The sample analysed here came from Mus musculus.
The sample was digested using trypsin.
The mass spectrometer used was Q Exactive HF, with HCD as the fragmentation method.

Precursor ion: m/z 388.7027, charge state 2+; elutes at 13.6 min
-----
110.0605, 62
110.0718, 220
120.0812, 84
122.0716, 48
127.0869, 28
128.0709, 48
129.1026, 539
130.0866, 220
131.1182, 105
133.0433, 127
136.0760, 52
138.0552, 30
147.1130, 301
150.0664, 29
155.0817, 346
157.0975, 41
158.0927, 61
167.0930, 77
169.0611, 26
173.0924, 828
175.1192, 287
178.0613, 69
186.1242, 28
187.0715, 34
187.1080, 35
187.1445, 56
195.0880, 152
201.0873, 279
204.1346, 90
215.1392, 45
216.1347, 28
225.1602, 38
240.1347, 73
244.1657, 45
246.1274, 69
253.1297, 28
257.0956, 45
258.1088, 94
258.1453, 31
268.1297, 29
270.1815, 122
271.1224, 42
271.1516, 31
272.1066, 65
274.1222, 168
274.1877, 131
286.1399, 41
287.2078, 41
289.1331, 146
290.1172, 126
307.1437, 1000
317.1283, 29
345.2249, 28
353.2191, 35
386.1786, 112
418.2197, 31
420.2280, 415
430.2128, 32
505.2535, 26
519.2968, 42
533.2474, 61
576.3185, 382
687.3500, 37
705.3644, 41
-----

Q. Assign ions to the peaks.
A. 147.1130: y1 +K, 307.1437: y2 +C[+57.0215], 420.2280: y3 +I, 519.2968: y4 +V, 576.3185: y5 +G, 705.3644: y6 +E, 201.0873: b2 +AE, 258.1088: b3 +G, 129.1026: y1-H2O, 130.0866: y1-NH3, 289.1331: y2-H2O, 290.1172: y2-NH3, 687.3500: y6-H2O, 173.0924: a2, 157.0975: int GV, 169.0611: int EG-H2O, 187.0715: int EG, 246.1274: int IC[+57.0215]-CO, 268.1297: int EGV-H2O, 270.1815: int GVI, 274.1222: int IC[+57.0215], 286.1399: int EGV, 430.2128: int GVIC[+57.0215], 133.0433: immonium C(cam)

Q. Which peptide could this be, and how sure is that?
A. AEGVIC[+57.0215]K, firm

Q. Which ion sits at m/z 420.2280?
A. m/z 420.2280: y3, the last 3 residues (ICK), charge 1+.

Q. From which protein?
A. Retinol-binding protein 1 (Rbp1, Q00915), residues 122 to 128.

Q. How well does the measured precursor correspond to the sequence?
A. The calculated value is m/z 388.7022, and the resulting error is +1.3 ppm.